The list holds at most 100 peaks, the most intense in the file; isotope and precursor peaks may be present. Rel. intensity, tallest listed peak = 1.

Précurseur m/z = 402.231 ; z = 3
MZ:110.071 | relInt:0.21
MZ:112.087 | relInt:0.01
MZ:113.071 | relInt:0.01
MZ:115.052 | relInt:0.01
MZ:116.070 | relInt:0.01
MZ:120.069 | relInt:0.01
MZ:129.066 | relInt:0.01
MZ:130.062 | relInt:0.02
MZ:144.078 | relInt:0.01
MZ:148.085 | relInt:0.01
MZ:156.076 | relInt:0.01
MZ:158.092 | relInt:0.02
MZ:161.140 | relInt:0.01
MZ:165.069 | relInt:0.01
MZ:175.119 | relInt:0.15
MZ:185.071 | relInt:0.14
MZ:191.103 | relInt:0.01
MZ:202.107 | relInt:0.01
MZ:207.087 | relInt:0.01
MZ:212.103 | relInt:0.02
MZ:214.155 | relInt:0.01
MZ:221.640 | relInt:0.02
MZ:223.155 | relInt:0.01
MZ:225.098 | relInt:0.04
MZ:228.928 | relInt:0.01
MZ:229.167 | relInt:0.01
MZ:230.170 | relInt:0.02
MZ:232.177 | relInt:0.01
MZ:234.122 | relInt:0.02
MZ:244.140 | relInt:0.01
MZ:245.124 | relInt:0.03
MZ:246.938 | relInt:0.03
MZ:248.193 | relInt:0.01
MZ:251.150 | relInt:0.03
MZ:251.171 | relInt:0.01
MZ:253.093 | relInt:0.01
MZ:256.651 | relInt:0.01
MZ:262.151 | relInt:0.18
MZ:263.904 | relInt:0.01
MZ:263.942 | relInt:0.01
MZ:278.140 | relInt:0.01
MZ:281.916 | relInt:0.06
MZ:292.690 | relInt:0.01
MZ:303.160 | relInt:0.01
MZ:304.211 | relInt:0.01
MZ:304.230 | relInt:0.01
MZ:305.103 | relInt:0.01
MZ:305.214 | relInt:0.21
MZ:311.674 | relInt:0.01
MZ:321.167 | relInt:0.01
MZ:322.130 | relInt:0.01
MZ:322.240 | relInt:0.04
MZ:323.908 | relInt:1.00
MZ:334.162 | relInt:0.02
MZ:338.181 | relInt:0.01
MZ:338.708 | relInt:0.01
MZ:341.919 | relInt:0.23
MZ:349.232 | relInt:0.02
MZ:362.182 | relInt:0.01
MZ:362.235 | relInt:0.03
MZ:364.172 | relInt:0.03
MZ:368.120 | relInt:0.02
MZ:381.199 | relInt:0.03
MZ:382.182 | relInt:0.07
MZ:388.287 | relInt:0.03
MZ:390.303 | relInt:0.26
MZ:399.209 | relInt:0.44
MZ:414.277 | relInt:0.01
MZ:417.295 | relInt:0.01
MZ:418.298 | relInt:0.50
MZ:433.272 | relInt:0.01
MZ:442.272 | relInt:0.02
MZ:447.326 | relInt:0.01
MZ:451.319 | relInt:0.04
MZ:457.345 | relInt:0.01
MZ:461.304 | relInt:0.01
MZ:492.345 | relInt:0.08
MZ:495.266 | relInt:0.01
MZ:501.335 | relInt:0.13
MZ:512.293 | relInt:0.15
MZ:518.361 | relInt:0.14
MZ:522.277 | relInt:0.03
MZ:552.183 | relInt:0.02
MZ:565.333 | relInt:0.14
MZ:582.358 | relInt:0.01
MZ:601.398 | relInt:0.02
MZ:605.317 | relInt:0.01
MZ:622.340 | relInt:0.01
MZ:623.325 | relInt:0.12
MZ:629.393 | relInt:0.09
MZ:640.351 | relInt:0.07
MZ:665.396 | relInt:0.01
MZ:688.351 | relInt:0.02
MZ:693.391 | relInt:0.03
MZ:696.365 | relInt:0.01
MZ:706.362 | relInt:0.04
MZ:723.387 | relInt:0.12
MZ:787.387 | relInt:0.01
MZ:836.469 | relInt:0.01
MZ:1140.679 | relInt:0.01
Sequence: [+304.2071]-IM[+15.9949]QIHSR
Posterior probability: 99%
Lower-ranked matches: none
Modifications: a TMTpro tag on the N-terminus and oxidation on M2; Matched intensity: 55%; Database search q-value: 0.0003; Protein match: 26S proteasome regulatory subunit 6A (Psmc3, O88685)
Assigned peaks: 110.07 (Imm-H) | 112.09 (Imm-R-NH3) | 158.09 (y1-NH3) | 175.12 (y1) | 191.10 (y3-H2O^2+) | 207.09 (internal HS-H2O) | 223.16 (internal IH-CO) | 225.10 (internal HS) | 244.14 (y2-H2O) | 245.12 (y2-NH3) | 251.15 (internal IH) | 256.65 (y4^2+) | 262.15 (y2) | 305.21 (tag ion) | 311.67 (y5-H2O^2+) | 338.18 (internal IHS) | 381.20 (y3-H2O) | 382.18 (y3-NH3) | 390.30 (a1) | 399.21 (y3) | 418.30 (b1) | 495.27 (y4-NH3) | 501.34 (b2-CH4SO) | 512.29 (y4) | 565.33 (b2) | 622.34 (y5-H2O) | 623.33 (y5-NH3) | 629.39 (b3-CH4SO) | 640.35 (y5) | 665.40 (a3) | 693.39 (b3) | 723.39 (y6-CH4SO) | 787.39 (y6)

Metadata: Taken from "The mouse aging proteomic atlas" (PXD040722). Taxon: Mus musculus. Experimental condition: strain: C57BL/6J; genotype: wild type; mixed in run: ages 6, 15, 24 and 30 months. Protease: trypsin. Instrument | Orbitrap Fusion Lumos.